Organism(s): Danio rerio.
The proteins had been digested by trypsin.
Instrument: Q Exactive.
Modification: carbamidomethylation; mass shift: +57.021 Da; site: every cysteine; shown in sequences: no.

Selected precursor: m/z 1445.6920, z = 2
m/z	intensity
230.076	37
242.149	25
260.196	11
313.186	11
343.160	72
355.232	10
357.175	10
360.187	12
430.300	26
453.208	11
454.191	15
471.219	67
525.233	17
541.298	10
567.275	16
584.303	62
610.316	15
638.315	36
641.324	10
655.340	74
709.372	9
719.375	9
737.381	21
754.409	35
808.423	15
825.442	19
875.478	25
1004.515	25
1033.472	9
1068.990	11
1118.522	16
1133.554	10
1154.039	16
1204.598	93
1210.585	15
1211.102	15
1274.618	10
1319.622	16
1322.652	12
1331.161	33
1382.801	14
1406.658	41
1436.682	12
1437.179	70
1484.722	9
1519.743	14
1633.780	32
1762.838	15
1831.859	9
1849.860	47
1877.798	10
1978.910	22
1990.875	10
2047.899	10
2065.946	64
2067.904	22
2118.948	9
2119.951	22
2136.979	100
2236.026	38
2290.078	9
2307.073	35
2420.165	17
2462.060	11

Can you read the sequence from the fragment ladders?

The precursor has m/z 1445.6920 and charge 2+, which gives a neutral mass of 2889.369 Da.

y series (read from the C-terminus; start 19.018, water plus a proton):
y2 260.196: +241.178 = a gap that could be K + L/I
y4 430.300: +170.104 = a gap that could be A + V, or G + L/I
y6 719.375: +289.075 = a gap that could be C(+57.02) + E
y7 875.478: +156.103 = R
y8 1004.515: +129.037 = E
y9 1133.554: +129.039 = E
y10 1204.598: +71.044 = A
y11 1319.622: +115.024 = D
y12 1406.658: +87.036 = S
y13 1519.743: +113.085 = L/I
y14 1633.780: +114.037 = N
y15 1762.838: +129.058 = E
y16 1849.860: +87.022 = S
y17 1978.910: +129.050 = E
y18 2065.946: +87.036 = S
y19 2136.979: +71.033 = A
y21 2307.073: +170.094 = a gap that could be A + V, or G + L/I
y22 2420.165: +113.092 = L/I
Last y ion to MH+: 470.21 = a gap, left open

b series, N-terminal end first, starting from the mass of a proton (1.007):
b2 230.076: +229.069 = a gap that could be D + N
b3 343.160: +113.084 = L/I
b4 471.219: +128.059 = Q
b5 584.303: +113.084 = L/I
b6 655.340: +71.037 = A
b7 754.409: +99.069 = V
b8 825.442: +71.033 = A
b? 1484.722: +659.280 = a gap, left open

Combined: [gap 229.069]LQLAVASESENLSDAEER[gap 289.075][gap 170.104][gap 241.178]. These steps give only the mass of each gap. Read L as L or I.

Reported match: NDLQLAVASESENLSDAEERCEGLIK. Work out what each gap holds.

- ND: calculated 229.070, observed 229.069
- C[+57.0215]E: calculated 289.073, observed 289.075
- GL: calculated 170.106, observed 170.104
- IK: calculated 241.179, observed 241.178
Its calculated mass is 2889.366 Da, and the precursor gives 2889.369.

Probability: 0.99
Fragment assignments: 230.076 b2, 242.149 int. LQ, 260.196 y2, 313.186 int. QLA, 343.160 b3, 355.232 int. LQL, 357.175 int. DLQ, 430.300 y4, 453.208 b4-H2O, 454.191 b4-NH3, 471.219 b4, 567.275 b5-NH3, 584.303 b5, 638.315 b6-NH3, 655.340 b6, 719.375 y6, 737.381 b7-NH3, 754.409 b7, 808.423 b8-NH3, 825.442 b8, 875.478 y7, 1004.515 y8, 1033.472 y18^2, 1068.990 y19^2, 1118.522 y20^2, 1133.554 y9, 1154.039 y21^2, 1204.598 y10, 1210.585 y22^2, 1274.618 y23^2, 1319.622 y11, 1322.652 y24-NH3^2, 1331.161 y24^2, 1406.658 y12, 1436.682 parent-H2O^2, 1437.179 parent-NH3^2, 1484.722 b14, 1519.743 y13, 1633.780 y14, 1762.838 y15, 1831.859 y16-H2O, 1849.860 y16, 1978.910 y17, 2047.899 y18-H2O, 2065.946 y18, 2118.948 y19-H2O, 2119.951 y19-NH3, 2136.979 y19, 2236.026 y20, 2290.078 y21-NH3, 2307.073 y21, 2420.165 y22